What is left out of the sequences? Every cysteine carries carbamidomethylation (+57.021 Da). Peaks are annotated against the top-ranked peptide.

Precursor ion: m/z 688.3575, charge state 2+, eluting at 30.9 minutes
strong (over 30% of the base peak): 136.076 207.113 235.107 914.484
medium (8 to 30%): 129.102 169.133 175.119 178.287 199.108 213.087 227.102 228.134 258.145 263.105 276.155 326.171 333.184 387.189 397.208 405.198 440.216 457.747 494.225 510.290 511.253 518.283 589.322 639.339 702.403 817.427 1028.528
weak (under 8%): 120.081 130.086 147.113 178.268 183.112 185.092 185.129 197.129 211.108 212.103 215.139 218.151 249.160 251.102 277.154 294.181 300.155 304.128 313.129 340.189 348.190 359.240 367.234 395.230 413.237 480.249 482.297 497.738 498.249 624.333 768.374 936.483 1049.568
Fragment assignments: 207.113 = a2, 235.107 = b2, 136.076 = Y immonium, 914.484 = y8, 518.283 = y4, 326.171 = PDL internal, 397.208 = PDLA internal, 589.322 = y5, 702.403 = y6, 276.155 = y2, 213.087 = PD internal, 228.134 = IN internal, 1028.528 = y9, 639.339 = PDLALE internal, 817.427 = y7, 405.198 = y3, 387.189 = y3-H2O, 457.747 = y8++, 440.216 = INPD internal, 129.102 = y1-H2O, 510.290 = PDLAL internal, 258.145 = y2-H2O, 348.190 = b3, 249.160 = YI-CO internal, 212.103 = NP internal, 147.113 = y1, 185.129 = LA internal, 130.086 = y1-NH3, 300.155 = DLA internal, 185.092 = PD-CO internal, 277.154 = YI internal, 413.237 = DLAL internal
Best candidate: AYINPDLALEEK (99%)
Share of listed intensity explained: 70%; Backbone bonds with an ion: 10 of 11; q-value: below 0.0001; Source protein: Stress-induced-phosphoprotein 1 (STIP1, P31948); Position in protein: 353-364; Taxon: Homo sapiens; Observed mass: 1374.700 Da

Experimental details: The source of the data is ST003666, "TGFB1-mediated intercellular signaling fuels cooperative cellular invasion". This sample is of Homo sapiens origin. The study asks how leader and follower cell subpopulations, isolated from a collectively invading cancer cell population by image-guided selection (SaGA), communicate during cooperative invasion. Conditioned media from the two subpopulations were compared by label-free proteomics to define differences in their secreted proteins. Recorded for this sample: material: conditioned medium; strain: leader subpopulation. Enzymatic digestion was performed using trypsin. Which instrument and fragmentation? Thermo Orbitrap Fusion Lumos Tribrid and HCD.